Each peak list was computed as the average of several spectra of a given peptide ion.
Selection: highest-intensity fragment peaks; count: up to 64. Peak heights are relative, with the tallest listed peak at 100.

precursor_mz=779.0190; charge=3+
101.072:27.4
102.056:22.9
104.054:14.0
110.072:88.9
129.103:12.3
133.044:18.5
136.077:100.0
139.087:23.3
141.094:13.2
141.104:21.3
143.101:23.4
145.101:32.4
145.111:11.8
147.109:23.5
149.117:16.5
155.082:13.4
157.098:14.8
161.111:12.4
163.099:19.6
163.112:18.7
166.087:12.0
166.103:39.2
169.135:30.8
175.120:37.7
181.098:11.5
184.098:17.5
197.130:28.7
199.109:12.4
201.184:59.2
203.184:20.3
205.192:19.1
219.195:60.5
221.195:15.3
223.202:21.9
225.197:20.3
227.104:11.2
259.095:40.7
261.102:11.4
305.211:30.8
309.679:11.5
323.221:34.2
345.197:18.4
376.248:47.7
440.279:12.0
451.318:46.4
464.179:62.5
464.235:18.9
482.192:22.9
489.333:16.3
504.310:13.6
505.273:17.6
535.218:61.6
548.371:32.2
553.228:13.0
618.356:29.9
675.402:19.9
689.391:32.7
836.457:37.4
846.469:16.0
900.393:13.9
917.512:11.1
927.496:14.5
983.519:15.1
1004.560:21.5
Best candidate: (+304.21)-AQNAFFYC(+57.02)ESYADSMAR (very strong)
Chemical formula: C95[13C]7H147N26[15N]O32S2 | Calculated mass: 2334.0352 Da | Backbone bonds with an ion: 9 of 16 | Species: Escherichia coli
Fragment assignments: {"175.120": "y1", "464.235": "y4", "900.393": "y8", "376.248": "b1", "504.310": "b2", "618.356": "b3", "689.391": "b4", "836.457": "b5", "983.519": "b6", "101.072": "immonium Q", "102.056": "immonium E", "104.054": "immonium M", "133.044": "immonium C(cam)", "136.077": "immonium Y", "305.211": "intact tag"}

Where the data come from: The sample material stems from Escherichia coli. Acquired with HCD fragmentation.